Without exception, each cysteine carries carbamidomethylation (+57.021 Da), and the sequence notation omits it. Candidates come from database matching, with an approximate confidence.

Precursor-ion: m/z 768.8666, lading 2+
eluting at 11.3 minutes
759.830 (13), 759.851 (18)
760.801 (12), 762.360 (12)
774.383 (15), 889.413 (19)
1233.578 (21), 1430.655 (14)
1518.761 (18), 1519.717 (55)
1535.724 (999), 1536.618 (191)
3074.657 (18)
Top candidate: RYEPIDDKTDER, fairly confident
PTMs: none | Formula: C64H101N19O25 | Calculated mass: 1535.7216 Da | Precursor error: -1.9 ppm | Cleavages seen: 3 of 11 | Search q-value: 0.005 | Order not shown by the fragments: R1-D6, K8-D10, E11-R12
Ion assignments: 759.851: p-H2O++; 774.383: b6; 889.413: b7; 1233.578: b10

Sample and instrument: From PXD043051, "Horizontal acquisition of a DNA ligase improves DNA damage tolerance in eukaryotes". The origin of the sample is Adineta vaga. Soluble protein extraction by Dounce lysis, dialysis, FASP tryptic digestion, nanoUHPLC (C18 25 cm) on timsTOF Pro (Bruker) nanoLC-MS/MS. Sample details: material: whole animal soluble protein extract. Protein cleavage by trypsin. Instrument of acquisition: timsTOF Pro.